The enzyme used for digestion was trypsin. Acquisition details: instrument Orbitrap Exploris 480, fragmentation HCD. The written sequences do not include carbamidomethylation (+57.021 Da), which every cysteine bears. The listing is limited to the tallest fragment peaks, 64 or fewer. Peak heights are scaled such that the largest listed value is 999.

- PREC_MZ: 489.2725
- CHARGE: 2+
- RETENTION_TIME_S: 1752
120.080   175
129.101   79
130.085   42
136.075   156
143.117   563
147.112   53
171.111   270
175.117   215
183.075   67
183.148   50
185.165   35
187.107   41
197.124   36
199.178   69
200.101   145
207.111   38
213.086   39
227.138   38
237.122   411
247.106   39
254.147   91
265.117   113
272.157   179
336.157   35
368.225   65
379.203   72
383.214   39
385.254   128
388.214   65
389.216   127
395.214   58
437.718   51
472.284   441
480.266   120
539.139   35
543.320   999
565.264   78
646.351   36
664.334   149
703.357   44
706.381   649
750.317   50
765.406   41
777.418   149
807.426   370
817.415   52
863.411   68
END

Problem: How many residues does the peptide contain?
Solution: 9 residues in total.

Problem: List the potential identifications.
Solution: GLTYASPLR
Probability correct: 99%

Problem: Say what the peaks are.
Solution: 175.117 [y1], 385.254 [y3], 472.284 [y4], 543.320 [y5], 706.381 [y6], 807.426 [y7], 171.111 [b2], 272.157 [b3], 368.225 [y3-17], 395.214 [y7-18(2+)], 254.147 [b3-18], 143.117 [a2], 480.266 [parent-18(2+)], 237.122 [int(TY-28)], 247.106 [int(TY-18)], 265.117 [int(TY)], 136.075 [imm Y]

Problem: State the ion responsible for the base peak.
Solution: The peak at m/z 543.320 is y5: the last 5 residues (ASPLR), charge 1+.

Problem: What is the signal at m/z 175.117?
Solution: m/z 175.117 = y1; the last residue (R), charge 1+.

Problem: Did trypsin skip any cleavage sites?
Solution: Missed sites: 0.

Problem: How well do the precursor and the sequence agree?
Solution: The m/z calculates to 489.2744, so the error is -3.8 ppm.